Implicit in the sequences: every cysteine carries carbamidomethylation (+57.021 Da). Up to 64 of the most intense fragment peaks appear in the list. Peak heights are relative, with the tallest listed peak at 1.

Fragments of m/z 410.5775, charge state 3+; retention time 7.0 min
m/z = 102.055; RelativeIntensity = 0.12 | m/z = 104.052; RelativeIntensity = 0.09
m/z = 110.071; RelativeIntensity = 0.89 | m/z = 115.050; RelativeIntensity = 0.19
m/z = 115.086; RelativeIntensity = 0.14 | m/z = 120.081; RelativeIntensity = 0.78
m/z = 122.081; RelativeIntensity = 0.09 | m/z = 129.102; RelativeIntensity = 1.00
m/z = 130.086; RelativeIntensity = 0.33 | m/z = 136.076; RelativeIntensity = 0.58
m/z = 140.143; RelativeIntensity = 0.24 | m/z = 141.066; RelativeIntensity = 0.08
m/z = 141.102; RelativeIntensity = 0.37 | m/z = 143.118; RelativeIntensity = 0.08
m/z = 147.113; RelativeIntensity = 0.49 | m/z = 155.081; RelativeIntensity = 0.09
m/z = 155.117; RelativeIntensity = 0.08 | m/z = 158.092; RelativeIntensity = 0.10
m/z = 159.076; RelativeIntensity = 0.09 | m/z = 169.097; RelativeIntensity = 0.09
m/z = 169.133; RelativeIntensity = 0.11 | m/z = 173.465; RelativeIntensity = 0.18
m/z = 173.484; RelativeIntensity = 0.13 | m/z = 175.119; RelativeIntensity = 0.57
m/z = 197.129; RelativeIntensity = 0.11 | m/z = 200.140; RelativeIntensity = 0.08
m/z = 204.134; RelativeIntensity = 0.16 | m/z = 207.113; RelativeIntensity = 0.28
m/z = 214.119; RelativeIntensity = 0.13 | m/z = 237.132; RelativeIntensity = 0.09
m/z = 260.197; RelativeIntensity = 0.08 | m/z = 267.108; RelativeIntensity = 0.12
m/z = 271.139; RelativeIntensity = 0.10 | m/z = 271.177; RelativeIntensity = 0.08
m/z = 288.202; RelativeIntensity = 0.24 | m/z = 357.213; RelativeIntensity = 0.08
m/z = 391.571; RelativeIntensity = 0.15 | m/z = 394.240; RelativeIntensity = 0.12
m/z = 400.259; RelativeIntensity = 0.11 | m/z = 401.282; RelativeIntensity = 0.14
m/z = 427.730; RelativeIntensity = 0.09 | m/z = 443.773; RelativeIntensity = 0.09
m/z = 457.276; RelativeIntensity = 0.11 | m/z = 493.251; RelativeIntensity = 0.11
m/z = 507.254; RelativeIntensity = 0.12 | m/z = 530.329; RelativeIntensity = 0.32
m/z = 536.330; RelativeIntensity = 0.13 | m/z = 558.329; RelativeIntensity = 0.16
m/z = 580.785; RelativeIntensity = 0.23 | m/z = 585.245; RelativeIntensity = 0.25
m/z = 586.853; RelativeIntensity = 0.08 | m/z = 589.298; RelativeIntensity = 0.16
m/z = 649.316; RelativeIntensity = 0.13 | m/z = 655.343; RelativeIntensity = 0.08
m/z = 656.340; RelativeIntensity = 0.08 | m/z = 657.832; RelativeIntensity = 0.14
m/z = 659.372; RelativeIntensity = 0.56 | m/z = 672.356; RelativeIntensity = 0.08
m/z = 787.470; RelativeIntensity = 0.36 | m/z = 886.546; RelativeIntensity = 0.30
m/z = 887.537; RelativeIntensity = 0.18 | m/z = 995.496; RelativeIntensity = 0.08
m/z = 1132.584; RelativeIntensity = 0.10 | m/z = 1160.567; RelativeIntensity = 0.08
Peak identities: y1+ +R = 175.119; y2+ +L = 288.202; y3+ +L = 401.282; y4+ +E = 530.329; y5+ +E = 659.372; y6+ +K = 787.470; y6++ = 394.240; y7+ +V = 886.546; y7++ = 443.773; y1-NH3+ = 158.092; y2-NH3+ = 271.177; internal-VKE = 357.213; imm E = 102.055
Match: TK[GG]VKEELLR (confidence 99%)
PTMs: a diglycine remnant of ubiquitin on K2
Molecular formula: C53H96N16O17
Monoisotopic mass: 1228.7139 Da
Precursor mass error: -2.7 ppm
Intensity explained: 24%
From protein: Peptide-N(4)-(N-acetyl-beta-glucosaminyl)asparagine amidase (Ngly1, Q9JI78)
Species: Mus musculus
Order not fixed by the main ion series: T1-K2

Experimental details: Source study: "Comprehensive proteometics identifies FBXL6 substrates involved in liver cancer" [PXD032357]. Sample from Mus musculus. Recorded for this sample: material: liver tissue; health: normal tissue. Digestion enzyme: trypsin. Acquired on Orbitrap Fusion with HCD.